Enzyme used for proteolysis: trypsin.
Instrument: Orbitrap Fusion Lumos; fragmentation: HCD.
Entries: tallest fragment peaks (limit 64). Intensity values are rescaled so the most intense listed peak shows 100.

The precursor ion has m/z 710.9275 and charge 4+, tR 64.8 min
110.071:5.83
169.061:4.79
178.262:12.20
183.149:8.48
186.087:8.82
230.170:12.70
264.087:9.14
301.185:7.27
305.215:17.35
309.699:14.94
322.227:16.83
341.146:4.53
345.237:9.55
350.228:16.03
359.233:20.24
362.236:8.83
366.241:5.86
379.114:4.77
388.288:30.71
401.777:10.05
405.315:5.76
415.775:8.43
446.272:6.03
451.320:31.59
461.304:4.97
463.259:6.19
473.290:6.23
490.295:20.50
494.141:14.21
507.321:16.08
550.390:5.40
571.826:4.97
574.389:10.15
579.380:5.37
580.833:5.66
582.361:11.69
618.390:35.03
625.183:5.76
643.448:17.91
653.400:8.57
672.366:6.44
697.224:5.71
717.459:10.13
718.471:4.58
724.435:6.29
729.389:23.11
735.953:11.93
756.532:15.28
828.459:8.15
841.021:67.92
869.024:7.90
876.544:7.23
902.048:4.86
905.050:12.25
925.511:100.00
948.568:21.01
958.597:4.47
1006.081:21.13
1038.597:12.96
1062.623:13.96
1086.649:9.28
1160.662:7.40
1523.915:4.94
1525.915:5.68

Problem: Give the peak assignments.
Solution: 446.27 [y4] | 672.37 [y6] | 729.39 [y7] | 828.46 [y8] | 925.51 [y9] | 463.26 [y9²⁺] | 1038.60 [y10] | 735.95 [y11²⁺] | 841.02 [y13²⁺] | 876.54 [y14²⁺] | 905.05 [y15²⁺] | 948.57 [y16²⁺] | 1006.08 [y17²⁺] | 1062.62 [y18²⁺] | 186.09 [b2] | 618.39 [b3] | 309.70 [b3²⁺] | 717.46 [b4] | 359.23 [b4²⁺] | 415.78 [b5²⁺] | 473.29 [b6²⁺] | 1160.66 [b9] | 580.83 [b9²⁺] | 902.05 [b12²⁺] | 958.60 [b13²⁺] | 169.06 [b2-NH3] | 301.19 [b3-NH3²⁺] | 350.23 [b4-H2O²⁺] | 571.83 [b9-H2O²⁺] | 643.45 [PIK[TMTpro] internal] | 756.53 [PIK[TMTpro]I internal] | 305.22 [tag ion]

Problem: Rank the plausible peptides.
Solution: GQK[TMTpro]VLDSGAPIK[TMTpro]IPVGPETLGR - 99%

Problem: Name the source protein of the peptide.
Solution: ATP synthase F(1) complex catalytic subunit beta, mitochondrial (Atp5f1b, P56480), residues 122 to 143.